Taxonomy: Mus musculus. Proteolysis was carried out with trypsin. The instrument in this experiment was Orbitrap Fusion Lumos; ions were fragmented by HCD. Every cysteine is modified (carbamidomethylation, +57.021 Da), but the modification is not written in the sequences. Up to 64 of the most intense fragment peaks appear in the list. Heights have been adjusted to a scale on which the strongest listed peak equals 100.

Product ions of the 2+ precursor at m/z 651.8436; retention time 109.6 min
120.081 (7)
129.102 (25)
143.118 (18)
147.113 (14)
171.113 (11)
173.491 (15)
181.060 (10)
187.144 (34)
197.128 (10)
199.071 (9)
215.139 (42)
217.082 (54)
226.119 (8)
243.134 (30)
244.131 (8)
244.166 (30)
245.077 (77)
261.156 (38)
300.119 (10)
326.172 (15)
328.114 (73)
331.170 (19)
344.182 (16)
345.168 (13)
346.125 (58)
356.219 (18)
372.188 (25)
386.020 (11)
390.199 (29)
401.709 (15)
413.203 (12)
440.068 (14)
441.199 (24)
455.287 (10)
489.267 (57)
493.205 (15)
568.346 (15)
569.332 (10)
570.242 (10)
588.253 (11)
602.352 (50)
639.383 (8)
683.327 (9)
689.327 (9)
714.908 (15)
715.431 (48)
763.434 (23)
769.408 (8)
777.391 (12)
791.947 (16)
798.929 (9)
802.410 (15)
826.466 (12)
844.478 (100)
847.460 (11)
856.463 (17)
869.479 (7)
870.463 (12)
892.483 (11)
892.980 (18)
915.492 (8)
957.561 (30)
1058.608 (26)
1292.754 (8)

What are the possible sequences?
  DETIEIIVENK: 0.99

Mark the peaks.
mz,ion
129.102,y1-H2O
147.113,y1
187.144,internal TI-CO
197.128,internal TI-H2O
215.139,internal TI
217.082,a2
243.134,internal IE
244.131,y2-NH3
245.077,b2
261.156,y2
326.172,internal ETI-H2O
328.114,b3-H2O
344.182,internal ETI
346.125,b3
356.219,internal IEI
372.188,y3-H2O
390.199,y3
441.199,b4-H2O
455.287,internal EIIV
489.267,y4
570.242,b5-H2O
588.253,b5
602.352,y5
683.327,b6-H2O
715.431,y6
826.466,y7-H2O
844.478,y7
957.561,y8
1058.608,y9

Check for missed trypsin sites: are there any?
There are none.

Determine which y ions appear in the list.
y1, y2, y3, y4, y5, y6, y7, y8 and y9.

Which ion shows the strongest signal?
The ion observed at m/z 844.478 is y7. It represents the last 7 residues (EIIVENK), charge 1+.

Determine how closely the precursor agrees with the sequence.
The error is +0.9 ppm relative to the theoretical m/z of 651.8430.